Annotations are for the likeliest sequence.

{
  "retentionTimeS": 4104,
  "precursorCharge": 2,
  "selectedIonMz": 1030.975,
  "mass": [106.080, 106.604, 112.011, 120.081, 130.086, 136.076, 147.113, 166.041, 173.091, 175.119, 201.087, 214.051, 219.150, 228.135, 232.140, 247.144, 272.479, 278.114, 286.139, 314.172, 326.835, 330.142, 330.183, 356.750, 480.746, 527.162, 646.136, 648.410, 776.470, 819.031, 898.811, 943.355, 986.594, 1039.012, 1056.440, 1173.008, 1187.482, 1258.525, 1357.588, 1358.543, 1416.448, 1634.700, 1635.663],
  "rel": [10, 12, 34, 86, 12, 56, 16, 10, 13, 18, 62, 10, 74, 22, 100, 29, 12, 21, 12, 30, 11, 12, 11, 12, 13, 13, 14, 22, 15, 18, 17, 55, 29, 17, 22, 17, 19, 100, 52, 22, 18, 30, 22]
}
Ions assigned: 175.119 is y1 +R, 232.140 is y2 +G, 943.355 is y8, 1056.440 is y9 +L, 1187.482 is y10 +M, 1258.525 is y11 +A, 1357.588 is y12 +V, 1634.700 is y14 +NY, 201.087 is b2 +EA, 314.172 is b3 +I, 330.142 is y3-NH3, 173.091 is a2, 228.135 is internal-IN, 278.114 is internal-NY, 136.076 is imm(Y)
Top hit: EAIINYVAMLGC(+57.02)SYEDGR
Chance of being right: 98%
Modified residues: carbamidomethylation on C12 | Backbone bonds with an ion: 10 of 17 | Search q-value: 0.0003 | Order not shown by the fragments: E1-A2, N5-Y6, G11-D16

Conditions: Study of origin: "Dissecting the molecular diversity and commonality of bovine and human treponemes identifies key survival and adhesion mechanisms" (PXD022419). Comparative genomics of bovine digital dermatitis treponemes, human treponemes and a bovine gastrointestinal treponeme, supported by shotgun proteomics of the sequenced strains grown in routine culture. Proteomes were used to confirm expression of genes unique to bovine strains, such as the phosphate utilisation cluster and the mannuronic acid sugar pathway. The sample: organism: Treponema pedis; material: cell pellet. Digestion enzyme: trypsin. What were the spectra measured on? Q Exactive.